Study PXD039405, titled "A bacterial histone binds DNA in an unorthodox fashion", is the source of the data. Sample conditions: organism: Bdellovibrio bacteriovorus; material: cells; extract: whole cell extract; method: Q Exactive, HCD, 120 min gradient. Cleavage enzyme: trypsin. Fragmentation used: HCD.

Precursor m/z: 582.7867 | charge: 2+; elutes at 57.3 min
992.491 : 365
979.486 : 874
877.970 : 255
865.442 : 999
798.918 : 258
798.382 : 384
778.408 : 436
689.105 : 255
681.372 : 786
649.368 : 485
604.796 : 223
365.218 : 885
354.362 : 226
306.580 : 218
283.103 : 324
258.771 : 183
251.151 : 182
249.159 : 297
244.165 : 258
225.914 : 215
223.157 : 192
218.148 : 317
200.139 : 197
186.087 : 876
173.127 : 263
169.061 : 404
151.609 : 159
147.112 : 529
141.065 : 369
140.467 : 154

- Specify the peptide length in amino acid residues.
  It contains 11 residues.

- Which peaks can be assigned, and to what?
  147.112 → y1
218.148 → y2
365.218 → y3
649.368 → y6
778.408 → y7
865.442 → y8
979.486 → y9
186.087 → b2
200.139 → y2-H2O
169.061 → b2-NH3
283.103 → b3-NH3

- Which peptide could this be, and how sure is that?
  ANNSENGLFAK
Assignment confidence: 99%
Not ruled out: nothing close

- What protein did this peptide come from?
  PA14 domain-containing protein (B9G79_03450, A0A1Z3N5E0, Bdellovibrio bacteriovorus), residues 72 to 82.

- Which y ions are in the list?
  y1, y2, y3, y6, y7, y8 and y9.